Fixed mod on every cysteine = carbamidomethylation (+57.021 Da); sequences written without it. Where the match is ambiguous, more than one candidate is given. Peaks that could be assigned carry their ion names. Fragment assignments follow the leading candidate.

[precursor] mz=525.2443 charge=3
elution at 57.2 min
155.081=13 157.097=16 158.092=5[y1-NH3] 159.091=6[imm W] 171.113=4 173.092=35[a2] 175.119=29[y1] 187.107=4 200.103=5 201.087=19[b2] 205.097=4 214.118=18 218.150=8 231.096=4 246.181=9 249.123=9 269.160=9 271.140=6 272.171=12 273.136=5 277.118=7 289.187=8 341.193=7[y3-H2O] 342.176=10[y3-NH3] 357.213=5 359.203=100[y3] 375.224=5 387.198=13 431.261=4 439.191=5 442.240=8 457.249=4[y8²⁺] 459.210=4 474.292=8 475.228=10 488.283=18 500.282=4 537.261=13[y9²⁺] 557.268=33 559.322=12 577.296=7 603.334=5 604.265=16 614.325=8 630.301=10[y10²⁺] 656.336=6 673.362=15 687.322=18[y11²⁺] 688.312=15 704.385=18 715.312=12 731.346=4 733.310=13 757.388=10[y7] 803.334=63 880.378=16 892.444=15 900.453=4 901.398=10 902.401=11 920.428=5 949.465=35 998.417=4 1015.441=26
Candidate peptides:
1. AENWCRPSVDPSR | 0.99
Elemental formula: C65H100N22O22S; Calculated mass: 1572.7103 Da; Intensity explained: 32%; Bonds covered: 7 of 12; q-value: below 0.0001; Order not fixed by the main ion series: A1-E2, P7-D10, P11-S12
Looks chimeric with: VGGMTEVEVK (2+), giving b2 = 157.097 | b3 = 214.118 | y2 = 246.181 | y3 = 375.224 | y4 = 474.292 | y5 = 603.334 | y6 = 704.385 | y8 = 892.444 | y9 = 949.465

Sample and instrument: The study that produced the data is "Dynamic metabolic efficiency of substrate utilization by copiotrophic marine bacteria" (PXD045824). The study's record names Alteromonas macleodii and Ruegeria pomeroyi DSS-3. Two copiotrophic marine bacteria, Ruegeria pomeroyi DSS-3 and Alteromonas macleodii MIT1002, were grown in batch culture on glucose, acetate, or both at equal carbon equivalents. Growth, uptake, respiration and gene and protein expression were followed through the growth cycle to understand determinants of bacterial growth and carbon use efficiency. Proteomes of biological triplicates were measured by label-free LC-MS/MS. Conditions of this sample: strain: DSS-3; material: cells; medium: acetate. The proteins underwent trypsin digestion. Instrument of acquisition: Orbitrap Fusion.